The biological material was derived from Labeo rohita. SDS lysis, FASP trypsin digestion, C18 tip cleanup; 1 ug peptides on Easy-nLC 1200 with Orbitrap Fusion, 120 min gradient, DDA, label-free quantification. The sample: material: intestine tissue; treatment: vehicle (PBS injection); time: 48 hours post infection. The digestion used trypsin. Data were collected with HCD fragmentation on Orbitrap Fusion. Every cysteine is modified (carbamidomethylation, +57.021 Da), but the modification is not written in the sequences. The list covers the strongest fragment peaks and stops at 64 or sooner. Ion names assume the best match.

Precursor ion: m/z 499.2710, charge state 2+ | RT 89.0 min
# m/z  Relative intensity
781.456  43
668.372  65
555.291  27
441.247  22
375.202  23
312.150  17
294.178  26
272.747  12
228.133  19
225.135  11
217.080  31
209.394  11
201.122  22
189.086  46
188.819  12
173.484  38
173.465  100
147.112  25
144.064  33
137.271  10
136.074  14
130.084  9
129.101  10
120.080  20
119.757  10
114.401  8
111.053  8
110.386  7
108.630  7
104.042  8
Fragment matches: y1 = 147.112, y2 = 294.178, y3 = 441.247, y4 = 555.291, y5 = 668.372, y6 = 781.456, b2 = 217.080, y1-H2O = 129.101, y1-NH3 = 130.084, b3-H2O = 312.150, a2 = 189.086, internal-LN = 228.133, internal-LNF = 375.202, imm(F) = 120.080
Likeliest peptide: DTILNFFK [almost certain, 99%]
Modifications: none; Theoretical neutral mass: 996.5280 Da; Mass error: -0.6 ppm; Explained intensity: 55%; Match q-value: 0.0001; Measured neutral mass: 996.527 Da